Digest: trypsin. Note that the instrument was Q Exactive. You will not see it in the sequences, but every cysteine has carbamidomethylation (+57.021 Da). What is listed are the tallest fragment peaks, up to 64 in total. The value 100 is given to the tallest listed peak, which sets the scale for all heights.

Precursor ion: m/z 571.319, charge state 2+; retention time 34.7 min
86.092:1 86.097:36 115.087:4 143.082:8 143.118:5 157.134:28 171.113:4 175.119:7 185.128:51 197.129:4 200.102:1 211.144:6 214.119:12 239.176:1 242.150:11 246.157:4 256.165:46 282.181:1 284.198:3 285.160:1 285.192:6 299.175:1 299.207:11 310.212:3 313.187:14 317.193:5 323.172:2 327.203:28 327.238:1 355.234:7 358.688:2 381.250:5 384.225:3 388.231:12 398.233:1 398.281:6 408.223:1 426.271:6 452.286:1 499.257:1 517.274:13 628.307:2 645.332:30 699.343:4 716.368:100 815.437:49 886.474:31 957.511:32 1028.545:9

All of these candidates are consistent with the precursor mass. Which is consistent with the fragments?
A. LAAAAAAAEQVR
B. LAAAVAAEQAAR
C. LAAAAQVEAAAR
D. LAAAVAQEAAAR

Selected: D, LAAAVAQEAAAR.

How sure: confident
Interpreted peaks: 86.097: immonium L/I, 115.087: internal-AA-CO, 143.082: internal-AA, 143.118: internal-AV-CO, 157.134: a2, 171.113: internal-AV, 175.119: y1, 185.128: b2, 200.102: internal-AQ, 214.119: internal-AAA, 242.150: internal-AAV, 246.157: y2, 256.165: b3, 299.207: a4, 313.187: internal-AAAV, 317.193: y3, 323.172: y6++, 327.203: b4, 358.688: y7++, 388.231: y4, 408.223: y8++, 426.271: b5, 499.257: y5-H2O, 517.274: y5, 628.307: y6-NH3, 645.332: y6, 699.343: y7-NH3, 716.368: y7, 815.437: y8, 886.474: y9, 957.511: y10, 1028.545: y11